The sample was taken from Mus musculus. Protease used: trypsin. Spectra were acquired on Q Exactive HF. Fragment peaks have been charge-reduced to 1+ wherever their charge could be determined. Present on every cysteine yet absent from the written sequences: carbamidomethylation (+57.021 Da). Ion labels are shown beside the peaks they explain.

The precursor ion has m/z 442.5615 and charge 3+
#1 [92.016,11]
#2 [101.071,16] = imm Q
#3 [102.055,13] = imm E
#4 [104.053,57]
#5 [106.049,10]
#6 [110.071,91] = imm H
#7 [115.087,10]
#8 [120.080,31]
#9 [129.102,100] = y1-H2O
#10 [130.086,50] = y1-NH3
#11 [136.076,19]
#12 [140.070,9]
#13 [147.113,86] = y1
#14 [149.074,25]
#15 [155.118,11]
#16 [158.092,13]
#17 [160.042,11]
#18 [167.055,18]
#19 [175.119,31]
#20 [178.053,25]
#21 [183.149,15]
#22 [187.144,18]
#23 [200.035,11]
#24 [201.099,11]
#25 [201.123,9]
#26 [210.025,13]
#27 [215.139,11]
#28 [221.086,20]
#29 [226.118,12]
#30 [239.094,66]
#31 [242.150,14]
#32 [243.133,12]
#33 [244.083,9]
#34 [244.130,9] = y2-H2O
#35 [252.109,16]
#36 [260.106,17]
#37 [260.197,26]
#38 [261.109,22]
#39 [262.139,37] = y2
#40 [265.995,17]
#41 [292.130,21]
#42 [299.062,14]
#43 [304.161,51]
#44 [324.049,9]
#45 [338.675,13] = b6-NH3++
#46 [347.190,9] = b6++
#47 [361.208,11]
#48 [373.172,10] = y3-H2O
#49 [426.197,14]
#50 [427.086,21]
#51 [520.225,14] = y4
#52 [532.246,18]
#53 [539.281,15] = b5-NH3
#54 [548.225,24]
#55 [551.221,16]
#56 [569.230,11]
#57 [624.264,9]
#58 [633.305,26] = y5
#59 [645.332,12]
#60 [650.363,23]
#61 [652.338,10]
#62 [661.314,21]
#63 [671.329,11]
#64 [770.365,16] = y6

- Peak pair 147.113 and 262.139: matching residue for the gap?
  Observed difference: 115.026. Matching residue: aspartate (D). Residue mass: 115.027.

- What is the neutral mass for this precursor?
  Computed: 1324.663 Da. Method: (m/z − 1.00728) × 3.

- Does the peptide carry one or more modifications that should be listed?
  Negative.

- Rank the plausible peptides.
  KADIQHLEEDK
Confidence: almost certain, 99%

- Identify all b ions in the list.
  b6.